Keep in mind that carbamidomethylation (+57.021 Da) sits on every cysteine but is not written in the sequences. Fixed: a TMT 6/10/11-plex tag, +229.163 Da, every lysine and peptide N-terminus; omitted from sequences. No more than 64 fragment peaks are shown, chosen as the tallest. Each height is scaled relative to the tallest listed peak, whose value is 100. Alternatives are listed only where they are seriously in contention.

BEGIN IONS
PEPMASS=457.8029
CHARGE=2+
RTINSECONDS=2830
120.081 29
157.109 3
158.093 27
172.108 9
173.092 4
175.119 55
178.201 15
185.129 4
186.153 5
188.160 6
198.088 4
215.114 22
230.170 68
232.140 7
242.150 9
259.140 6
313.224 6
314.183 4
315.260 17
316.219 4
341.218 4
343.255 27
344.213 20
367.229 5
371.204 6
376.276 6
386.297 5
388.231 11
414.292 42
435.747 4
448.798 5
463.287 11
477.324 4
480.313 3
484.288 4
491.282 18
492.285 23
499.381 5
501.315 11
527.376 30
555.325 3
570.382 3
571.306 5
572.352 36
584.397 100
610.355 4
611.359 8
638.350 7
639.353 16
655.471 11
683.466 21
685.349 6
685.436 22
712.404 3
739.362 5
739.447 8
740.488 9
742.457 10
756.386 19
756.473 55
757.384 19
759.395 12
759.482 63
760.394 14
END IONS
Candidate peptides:
1. LALGVGR	secure
Molecular formula: C38[13C]4H76N11[15N]O10; Intensity explained: 54%; Bonds covered: 6 of 6; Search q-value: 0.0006; Order not fixed by the main ion series: none
Ions assigned:
y1+ 175.119
y2+ 232.140
y4+ 388.231
y5+ 501.315
y6+ 572.352
b1+ 343.255
b2+ 414.292
b3+ 527.376
b4+ 584.397
b5+ 683.466
b6+ 740.488
y1-H2O+ 157.109
y1-NH3+ 158.093
y2-NH3+ 215.114
y3-NH3+ 314.183
y4-NH3+ 371.204
y5-NH3+ 484.288
y6-NH3+ 555.325
a1+ 315.260
a2+ 386.297
a3+ 499.381
a5+ 655.471
precursor-H2O++ 448.798
internal AL 185.129
internal ALG 242.150
internal ALGV 341.218
whole tag 230.170

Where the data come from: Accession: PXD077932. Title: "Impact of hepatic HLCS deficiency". Sample species: Mus musculus. Conditions of this sample: run type: fraction series; material: liver; genotype: Hlcs floxed; time: 24 h fasted; tmt mix: eGFP-injected control and iCre-injected Hlcs liver knockout; fraction: 9. The enzyme used for digestion was trypsin. Spectra were recorded on Orbitrap Fusion Lumos using HCD fragmentation.